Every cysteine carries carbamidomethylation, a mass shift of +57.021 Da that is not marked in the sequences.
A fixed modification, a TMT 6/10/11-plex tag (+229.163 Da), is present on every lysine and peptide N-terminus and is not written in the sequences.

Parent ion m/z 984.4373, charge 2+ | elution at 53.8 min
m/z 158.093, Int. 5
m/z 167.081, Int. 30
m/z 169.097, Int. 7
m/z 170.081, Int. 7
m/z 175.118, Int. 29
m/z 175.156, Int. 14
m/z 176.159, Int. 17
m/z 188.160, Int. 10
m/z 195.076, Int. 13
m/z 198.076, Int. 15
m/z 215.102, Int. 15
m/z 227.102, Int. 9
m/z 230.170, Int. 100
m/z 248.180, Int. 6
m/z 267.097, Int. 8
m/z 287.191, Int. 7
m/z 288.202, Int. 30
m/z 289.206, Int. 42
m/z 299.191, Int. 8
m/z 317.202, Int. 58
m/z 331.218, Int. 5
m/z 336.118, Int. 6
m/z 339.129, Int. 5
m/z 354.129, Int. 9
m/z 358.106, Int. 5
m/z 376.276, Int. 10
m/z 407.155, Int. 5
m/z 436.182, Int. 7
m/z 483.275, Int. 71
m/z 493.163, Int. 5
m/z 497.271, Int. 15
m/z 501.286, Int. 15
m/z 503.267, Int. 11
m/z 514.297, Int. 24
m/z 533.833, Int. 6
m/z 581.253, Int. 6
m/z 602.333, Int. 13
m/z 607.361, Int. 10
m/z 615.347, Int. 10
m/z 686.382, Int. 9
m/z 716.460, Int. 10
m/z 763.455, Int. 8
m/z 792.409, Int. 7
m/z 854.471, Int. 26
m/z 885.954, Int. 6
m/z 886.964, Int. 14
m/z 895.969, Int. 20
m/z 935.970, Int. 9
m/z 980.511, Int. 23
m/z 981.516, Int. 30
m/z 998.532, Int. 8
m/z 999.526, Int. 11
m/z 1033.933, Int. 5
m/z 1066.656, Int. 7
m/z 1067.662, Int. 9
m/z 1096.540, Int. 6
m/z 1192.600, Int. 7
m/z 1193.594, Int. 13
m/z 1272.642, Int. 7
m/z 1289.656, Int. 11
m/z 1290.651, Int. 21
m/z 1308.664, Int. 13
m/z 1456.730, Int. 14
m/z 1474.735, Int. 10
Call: SPS(+79.97)PPDGS(+79.97)PAATPEIR, probability 0.98
Chemical formula: C75[13C]4H129N20[15N]O33P2
Calculated mass: 1966.8641 Da
Matched intensity: 49%
Backbone bonds with an ion: 8 of 15
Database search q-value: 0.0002
Protein: Myc box-dependent-interacting protein 1 (BIN1, O00499)
Neutral mass: 1966.860 Da
Order not fixed by the main ion series: P2-S3, P4-S8, P9-A10, P13-E14
Fragment assignments:
- y1, 175.118
- y2, 288.202
- y4, 514.297
- y5, 615.347
- y6, 686.382
- y8, 854.471
- b1, 317.202
- b3, 581.253
- y1-17, 158.093
- y4-17, 497.271
- y10-98, 980.511
- y12-98, 1192.600
- y13-98, 1289.656
- b3-98, 483.275
- b6-98, 792.409
- a1, 289.206
- cleaved tag, 230.170

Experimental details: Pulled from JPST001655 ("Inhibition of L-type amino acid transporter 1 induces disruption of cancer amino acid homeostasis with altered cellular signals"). Taxonomy: Homo sapiens. Conditions of this sample: material: biliary tract cancer cells; strain: KKU-100; time: 30 min; extract: Fe(III)-IMAC phosphopeptide enrichment. For digestion, trypsin was used. Data acquired on Q Exactive.